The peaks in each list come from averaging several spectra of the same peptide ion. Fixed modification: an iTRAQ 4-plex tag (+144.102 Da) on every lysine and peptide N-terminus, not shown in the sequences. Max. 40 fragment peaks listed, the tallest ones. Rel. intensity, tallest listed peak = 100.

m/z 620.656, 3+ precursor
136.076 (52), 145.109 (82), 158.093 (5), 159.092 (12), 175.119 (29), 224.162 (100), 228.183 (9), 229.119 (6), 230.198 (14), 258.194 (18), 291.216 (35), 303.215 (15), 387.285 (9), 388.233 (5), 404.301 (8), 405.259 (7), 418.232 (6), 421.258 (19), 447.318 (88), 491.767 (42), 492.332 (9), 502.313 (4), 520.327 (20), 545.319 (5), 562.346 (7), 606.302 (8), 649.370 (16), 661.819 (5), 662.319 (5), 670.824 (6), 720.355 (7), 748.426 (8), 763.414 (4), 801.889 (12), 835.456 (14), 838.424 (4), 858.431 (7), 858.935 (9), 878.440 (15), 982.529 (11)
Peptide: IYVENDFSWDKR
Conf.: 0.99
Order not shown by the fragments: none
Matched peaks: 224.162 [y2^2+], 447.318 [y2], 145.109 [tag ion], 136.076 [imm. Y], 491.767 [y6^2+], 175.119 [y1], 520.327 [b3], 421.258 [b2], 258.194 [b1], 649.370 [b4], 878.440 [b6], 835.456 [y5], 230.198 [a1], 801.889 [y11^2+], 159.092 [imm. W], 982.529 [y6], 492.332 [a3], 606.302 [y8^2+], 748.426 [y4], 720.355 [y10^2+], 562.346 [y3], 670.824 [y9^2+], 418.232 [y5^2+], 229.119 [int(VE)], 388.233 [int(DK)], 662.319 [y9-H2O^2+ isotope], 158.093 [y1-NH3], 545.319 [y3-NH3], 661.819 [y9-H2O^2+], 763.414 [b5], 502.313 [b3-H2O]

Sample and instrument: This sample is of Plasmodium falciparum origin. Fragmented using HCD.